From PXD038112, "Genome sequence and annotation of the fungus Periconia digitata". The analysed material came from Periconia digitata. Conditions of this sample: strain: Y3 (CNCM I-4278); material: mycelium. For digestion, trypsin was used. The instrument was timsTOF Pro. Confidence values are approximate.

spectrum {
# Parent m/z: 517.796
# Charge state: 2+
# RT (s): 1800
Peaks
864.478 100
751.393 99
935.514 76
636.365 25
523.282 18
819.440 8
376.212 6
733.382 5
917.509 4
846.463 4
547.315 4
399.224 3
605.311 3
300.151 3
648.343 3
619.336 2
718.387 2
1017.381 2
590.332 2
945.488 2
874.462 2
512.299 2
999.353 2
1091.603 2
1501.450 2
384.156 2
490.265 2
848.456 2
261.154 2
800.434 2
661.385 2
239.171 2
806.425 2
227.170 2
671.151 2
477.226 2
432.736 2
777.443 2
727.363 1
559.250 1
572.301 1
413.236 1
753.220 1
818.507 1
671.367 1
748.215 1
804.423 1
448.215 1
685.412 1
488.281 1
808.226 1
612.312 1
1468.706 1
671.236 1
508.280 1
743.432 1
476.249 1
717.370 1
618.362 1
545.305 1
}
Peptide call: VAIDIFTQK
ID confidence: almost certain
Modifications: none; Calculated monoisotopic mass: 1033.5808 Da; Matched intensity: 82%; Bonds covered: 6 of 8; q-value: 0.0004; Organism: Periconia digitata; Observed mass: 1033.577 Da; Order not fixed by the main ion series: T7-K9
Ion assignments: 376.21 [y3]; 523.28 [y4]; 636.37 [y5]; 751.39 [y6]; 864.48 [y7]; 432.74 [y7²⁺]; 935.51 [y8]; 399.22 [b4]; 512.30 [b5]; 618.36 [y5-H2O]; 619.34 [y5-NH3]; 733.38 [y6-H2O]; 846.46 [y7-H2O]; 917.51 [y8-H2O]; 300.15 [internal AID]; 413.24 [internal AIDI]; 490.27 [internal IFTQ]